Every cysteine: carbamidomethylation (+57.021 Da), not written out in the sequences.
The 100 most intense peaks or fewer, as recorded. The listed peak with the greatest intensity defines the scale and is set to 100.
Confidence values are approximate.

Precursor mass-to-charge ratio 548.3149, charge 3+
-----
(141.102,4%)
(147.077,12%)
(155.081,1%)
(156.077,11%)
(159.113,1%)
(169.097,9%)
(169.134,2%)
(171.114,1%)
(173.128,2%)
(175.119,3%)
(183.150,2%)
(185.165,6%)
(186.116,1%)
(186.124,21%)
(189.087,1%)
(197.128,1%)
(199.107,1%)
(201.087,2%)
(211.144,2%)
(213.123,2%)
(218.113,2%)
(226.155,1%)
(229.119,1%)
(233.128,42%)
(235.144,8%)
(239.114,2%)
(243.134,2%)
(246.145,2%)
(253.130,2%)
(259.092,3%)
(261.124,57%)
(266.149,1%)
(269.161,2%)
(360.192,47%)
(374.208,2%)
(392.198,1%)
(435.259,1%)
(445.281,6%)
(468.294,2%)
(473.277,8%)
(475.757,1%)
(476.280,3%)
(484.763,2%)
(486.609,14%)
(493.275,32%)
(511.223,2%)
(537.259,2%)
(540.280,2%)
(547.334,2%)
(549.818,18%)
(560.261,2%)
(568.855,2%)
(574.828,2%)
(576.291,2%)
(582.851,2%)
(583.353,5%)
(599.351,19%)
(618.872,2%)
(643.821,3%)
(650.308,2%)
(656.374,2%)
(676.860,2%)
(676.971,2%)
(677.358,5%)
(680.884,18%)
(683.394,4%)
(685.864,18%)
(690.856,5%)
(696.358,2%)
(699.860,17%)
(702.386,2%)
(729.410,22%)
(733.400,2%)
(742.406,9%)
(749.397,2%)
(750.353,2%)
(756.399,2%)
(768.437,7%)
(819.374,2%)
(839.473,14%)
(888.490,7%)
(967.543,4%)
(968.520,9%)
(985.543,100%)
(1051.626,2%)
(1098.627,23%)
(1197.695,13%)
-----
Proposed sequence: GKPYVLPSVRKAEAQ
Posterior probability: 99%
Next best: none in contention
Modified residues: none; Formula: C74H123N21O21; Monoisotopic mass: 1641.9202 Da; Precursor error: +1.6 ppm; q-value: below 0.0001; Source protein: Aspartate aminotransferase, mitochondrial (Got2, P05202); Location: 72-86; Species: Mus musculus; Neutral mass: 1641.923 Da
Peak assignments: y1 = 147.077; b2-NH3 = 169.097; int. LP-CO = 183.150; b2 = 186.124; y2-NH3 = 201.087; int. LP = 211.144; y2 = 218.113; int. KP = 226.155; int. PY-CO = 233.128; int. PY = 261.124; b3-NH3 = 266.149; int. PYV = 360.192; int. PYVL = 473.277; y9-NH3^2+ = 484.763; y13^3+ = 486.609; y9^2+ = 493.275; y11^2+ = 599.351; y12^2+ = 680.884; y6 = 702.386; y13^2+ = 729.410; y8 = 888.490; y9-NH3 = 968.520; y9 = 985.543; y10 = 1098.627; y11 = 1197.695

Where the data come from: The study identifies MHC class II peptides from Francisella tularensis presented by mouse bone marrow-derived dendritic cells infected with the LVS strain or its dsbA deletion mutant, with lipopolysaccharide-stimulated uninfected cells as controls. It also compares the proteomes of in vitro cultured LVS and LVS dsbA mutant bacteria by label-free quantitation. The peptides under study were measured in the absence of a protease digestion step. Mass spectrometer used: Q Exactive.